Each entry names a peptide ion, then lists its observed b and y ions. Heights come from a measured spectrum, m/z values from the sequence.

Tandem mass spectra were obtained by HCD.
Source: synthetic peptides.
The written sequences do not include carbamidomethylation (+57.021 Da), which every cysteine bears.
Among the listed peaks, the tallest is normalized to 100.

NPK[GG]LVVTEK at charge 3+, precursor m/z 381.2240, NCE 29
m=147.113;h=50 y1
m=189.105;h=2 y3^2+
m=212.103;h=24 b2
m=227.624;h=3 b3^2+
m=238.639;h=5 y4^2+
m=276.155;h=32 y2
m=284.166;h=2 b4^2+
m=377.203;h=100 y3
m=454.241;h=18 b3
m=476.271;h=96 y4
m=514.311;h=16 y8^2+
m=567.325;h=13 b4
m=575.340;h=34 y5
m=666.393;h=6 b5
m=688.424;h=22 y6
m=930.562;h=1 y7

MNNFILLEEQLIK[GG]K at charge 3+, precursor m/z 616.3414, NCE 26
m=147.113;h=26 y1
m=246.091;h=19 b2
m=389.251;h=43 y2
m=502.335;h=100 y3
m=557.827;h=25 y8^2+
m=614.369;h=29 y9^2+
m=615.419;h=55 y4
m=620.286;h=29 b5
m=670.911;h=32 y10^2+
m=733.370;h=47 b6
m=743.477;h=34 y5
m=744.445;h=29 y11^2+
m=846.454;h=35 b7
m=858.488;h=37 y13^2+
m=872.520;h=27 y6
m=975.497;h=19 b8
m=1001.563;h=29 y7

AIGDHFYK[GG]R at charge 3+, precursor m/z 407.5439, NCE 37
m=175.119;h=36 y1
m=185.128;h=4 b2
m=417.257;h=15 y2
m=432.727;h=15 y5^2+
m=490.241;h=5 y6^2+
m=518.752;h=5 y7^2+
m=575.294;h=2 y8^2+
m=580.320;h=67 y3
m=727.389;h=100 y4
m=864.448;h=7 y5
m=1036.496;h=2 y7

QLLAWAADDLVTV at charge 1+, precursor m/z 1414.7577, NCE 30
m=242.150;h=61 b2
m=355.234;h=86 b3
m=426.271;h=100 b4
m=612.350;h=59 b5
m=683.388;h=89 b6
m=754.425;h=29 b7
m=869.452;h=21 b8
m=984.479;h=80 b9
m=1097.563;h=39 b10
m=1196.631;h=16 b11

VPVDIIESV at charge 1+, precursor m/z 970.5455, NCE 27
m=197.128;h=6 b2
m=411.224;h=47 b4
m=524.308;h=100 b5
m=637.392;h=81 b6
m=766.435;h=90 b7
m=853.467;h=30 b8
m=871.477;h=14 y8

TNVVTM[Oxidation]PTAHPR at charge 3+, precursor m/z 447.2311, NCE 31
m=175.119;h=3 y1
m=216.098;h=44 b2
m=272.172;h=13 y2
m=315.166;h=7 b3
m=339.688;h=16 y6^2+
m=409.231;h=6 y3
m=413.205;h=9 y7^2+
m=463.729;h=9 y8^2+
m=480.268;h=8 y4
m=513.263;h=4 y9^2+
m=562.798;h=1 y10^2+
m=581.315;h=7 y5
m=678.368;h=100 y6
m=825.404;h=4 y7
m=926.451;h=5 y8

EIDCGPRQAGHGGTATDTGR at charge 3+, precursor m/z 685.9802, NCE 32
m=175.119;h=6 y1
m=243.134;h=5 b2
m=333.188;h=60 y3
m=448.215;h=4 y4
m=486.728;h=20 y10^2+
m=515.239;h=4 y11^2+
m=549.263;h=10 y5
m=550.758;h=3 y12^2+
m=611.275;h=12 b11^2+
m=620.300;h=15 y6
m=639.786;h=5 b12^2+
m=668.297;h=10 b13^2+
m=692.837;h=3 y14^2+
m=718.820;h=4 b14^2+
m=721.348;h=12 y7
m=741.364;h=12 y15^2+
m=754.339;h=3 b15^2+
m=769.875;h=25 y16^2+
m=778.369;h=25 y8
m=835.390;h=100 y9
m=849.890;h=30 y17^2+
m=862.376;h=18 b17^2+
m=907.403;h=61 y18^2+
m=956.425;h=4 b8
m=963.945;h=4 y19^2+
m=972.449;h=6 y10
m=1027.463;h=8 b9
m=1029.471;h=4 y11
m=1084.484;h=35 b10
m=1221.543;h=3 b11

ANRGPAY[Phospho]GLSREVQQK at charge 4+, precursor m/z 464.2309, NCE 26
m=147.113;h=15 y1
m=186.087;h=2 b2
m=200.109;h=3 b4^2+
m=248.635;h=2 b5^2+
m=284.154;h=3 b6^2+
m=342.188;h=3 b3
m=399.210;h=18 b4
m=405.668;h=4 b7^2+
m=437.741;h=11 y7^2+
m=485.905;h=22 y12^3+
m=494.283;h=8 y8^2+
m=504.912;h=7 y13^3+
m=522.793;h=59 y9^2+
m=556.945;h=41 y14^3+
m=567.300;h=12 b6
m=594.960;h=100 y15^3+
m=644.308;h=62 y10^2+
m=676.809;h=2 b12^2+
m=679.827;h=34 y11^2+
m=726.343;h=3 b13^2+
m=728.353;h=3 y12^2+
m=756.864;h=8 y13^2+

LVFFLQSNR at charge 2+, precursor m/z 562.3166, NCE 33
m=175.119;h=4 y1
m=213.160;h=41 b2
m=289.162;h=2 y2
m=309.172;h=2 y5^2+
m=360.228;h=11 b3
m=376.194;h=13 y3
m=382.706;h=1 y6^2+
m=456.240;h=4 y7^2+
m=504.252;h=32 y4
m=507.297;h=2 b4
m=617.337;h=51 y5
m=764.405;h=47 y6
m=911.473;h=100 y7
m=1010.542;h=6 y8

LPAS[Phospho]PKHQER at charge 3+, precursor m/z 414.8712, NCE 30
m=175.119;h=10 y1
m=211.144;h=3 b2
m=285.143;h=26 y4^2+
m=304.162;h=3 y2
m=349.191;h=2 y5^2+
m=397.717;h=30 y6^2+
m=432.220;h=100 y3
m=481.216;h=9 y7^2+
m=565.261;h=66 y9^2+
m=569.279;h=56 y4
m=697.374;h=3 y5
m=794.427;h=15 y6

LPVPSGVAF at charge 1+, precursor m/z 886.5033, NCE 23
m=211.144;h=1 b2
m=310.213;h=2 b3
m=407.265;h=1 b4
m=494.297;h=3 b5
m=551.319;h=4 b6
m=577.298;h=100 y6
m=650.387;h=30 b7
m=676.366;h=6 y7
m=721.424;h=21 b8
m=773.419;h=4 y8